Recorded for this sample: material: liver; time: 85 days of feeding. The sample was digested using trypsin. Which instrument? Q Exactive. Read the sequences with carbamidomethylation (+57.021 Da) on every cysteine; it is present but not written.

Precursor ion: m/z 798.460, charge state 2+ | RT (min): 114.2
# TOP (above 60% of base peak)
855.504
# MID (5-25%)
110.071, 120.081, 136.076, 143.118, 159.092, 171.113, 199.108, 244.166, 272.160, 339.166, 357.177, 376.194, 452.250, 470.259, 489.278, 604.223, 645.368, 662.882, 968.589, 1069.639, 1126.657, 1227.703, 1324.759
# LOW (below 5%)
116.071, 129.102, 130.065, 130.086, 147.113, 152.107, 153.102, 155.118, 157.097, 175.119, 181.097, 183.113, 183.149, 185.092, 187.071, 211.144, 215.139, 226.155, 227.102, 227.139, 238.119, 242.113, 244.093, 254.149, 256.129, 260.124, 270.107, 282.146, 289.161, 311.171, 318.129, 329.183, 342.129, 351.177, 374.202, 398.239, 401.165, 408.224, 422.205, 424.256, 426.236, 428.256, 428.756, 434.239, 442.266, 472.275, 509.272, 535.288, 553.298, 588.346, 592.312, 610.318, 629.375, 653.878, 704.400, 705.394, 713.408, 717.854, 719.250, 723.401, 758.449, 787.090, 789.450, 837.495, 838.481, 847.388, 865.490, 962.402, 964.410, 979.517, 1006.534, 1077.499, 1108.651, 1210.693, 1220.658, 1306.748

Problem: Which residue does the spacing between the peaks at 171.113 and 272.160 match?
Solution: Spacing 101.047 -> threonine (T), residue mass 101.048.

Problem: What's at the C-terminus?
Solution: That is arginine (R).

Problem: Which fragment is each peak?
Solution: 129.102: internal-GV-CO, 143.118: a2, 153.102: b2-H2O, 157.097: internal-GV, 171.113: b2, 175.119: y1, 181.097: internal-TP-H2O, 183.149: internal-LP-CO, 199.108: internal-TP, 211.144: internal-LP, 215.139: internal-LT, 238.119: internal-PTG-H2O, 242.113: internal-TGT-H2O, 244.166: a3, 254.149: b3-H2O, 256.129: internal-PTG, 260.124: internal-TGT, 272.160: b3, 289.161: y3, 357.177: internal-TPTG, 376.194: y4, 428.256: y9²⁺, 428.756: y9²⁺ iso1, 442.266: a5, 452.250: b5-H2O, 470.259: b5, 489.278: y5, 509.272: b6-H2O, 588.346: y6, 610.318: b7-H2O, 645.368: y7, 653.878: y14-H2O²⁺, 662.882: y14²⁺, 704.400: y15-H2O²⁺, 713.408: y15²⁺, 723.401: b8-H2O, 758.449: y8, 789.450: p-H2O²⁺, 837.495: y9-H2O, 855.504: y9, 968.589: y10, 1069.639: y11, 1108.651: y12-H2O, 1126.657: y12, 1227.703: y13, 1306.748: y14-H2O, 1324.759: y14

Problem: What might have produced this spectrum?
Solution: GLTPTGTLPLGVLSGGR (99%)
Further peaks fit a co-eluting peptide: VNHPGSEDQLKEVWQEADGLDPEDFDPK (4+, m/z 799.37): 147.113: y1, 351.177: b3, 847.388: y7, 964.410: b9, 1077.499: b10